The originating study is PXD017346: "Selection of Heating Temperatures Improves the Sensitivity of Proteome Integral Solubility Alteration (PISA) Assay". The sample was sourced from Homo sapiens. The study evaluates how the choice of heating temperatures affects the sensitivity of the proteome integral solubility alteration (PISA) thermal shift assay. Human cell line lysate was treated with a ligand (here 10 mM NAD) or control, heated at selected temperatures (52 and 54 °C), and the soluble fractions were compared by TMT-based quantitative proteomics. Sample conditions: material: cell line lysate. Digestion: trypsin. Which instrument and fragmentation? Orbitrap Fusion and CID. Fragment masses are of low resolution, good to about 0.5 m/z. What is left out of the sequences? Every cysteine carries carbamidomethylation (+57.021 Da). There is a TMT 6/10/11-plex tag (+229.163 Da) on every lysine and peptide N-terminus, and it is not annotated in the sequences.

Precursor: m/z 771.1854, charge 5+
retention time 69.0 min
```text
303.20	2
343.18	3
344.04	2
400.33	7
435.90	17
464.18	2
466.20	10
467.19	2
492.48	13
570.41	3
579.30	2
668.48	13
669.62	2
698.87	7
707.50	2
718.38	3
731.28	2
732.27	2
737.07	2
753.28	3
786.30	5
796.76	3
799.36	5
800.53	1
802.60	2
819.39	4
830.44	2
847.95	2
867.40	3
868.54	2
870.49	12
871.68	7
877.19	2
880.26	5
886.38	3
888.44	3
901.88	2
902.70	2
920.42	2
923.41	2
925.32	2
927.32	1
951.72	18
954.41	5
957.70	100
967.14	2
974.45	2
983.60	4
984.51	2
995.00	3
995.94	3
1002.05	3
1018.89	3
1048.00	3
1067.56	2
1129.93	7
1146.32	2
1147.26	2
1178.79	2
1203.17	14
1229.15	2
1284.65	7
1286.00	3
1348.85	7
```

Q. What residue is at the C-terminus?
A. R, arginine.

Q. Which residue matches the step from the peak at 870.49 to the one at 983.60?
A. The interval measures 113.11 and matches leucine or isoleucine (L/I), residue mass 113.08.

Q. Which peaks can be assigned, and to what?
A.
y2 303.20
y3 466.20
y4 579.30
y6 867.40
y7 954.41
y8 1067.56
b4 668.48
b5 799.36
b6 870.49
b6 2+ 435.90
b7 983.60
b7 2+ 492.48
b18 2+ 1178.79
y3 isotope 467.19
b4 isotope 669.62
b5 isotope 800.53
y6 isotope 868.54
b6 isotope 871.68
b7 isotope 984.51

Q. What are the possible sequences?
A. DLPLMALPPCHALCQFYVVNSELSCQLYQR, 0.99

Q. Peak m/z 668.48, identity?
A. m/z 668.48 is identified as b4, representing the first 4 residues (DLPL), charge 1+.

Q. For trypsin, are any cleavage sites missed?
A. Zero missed sites.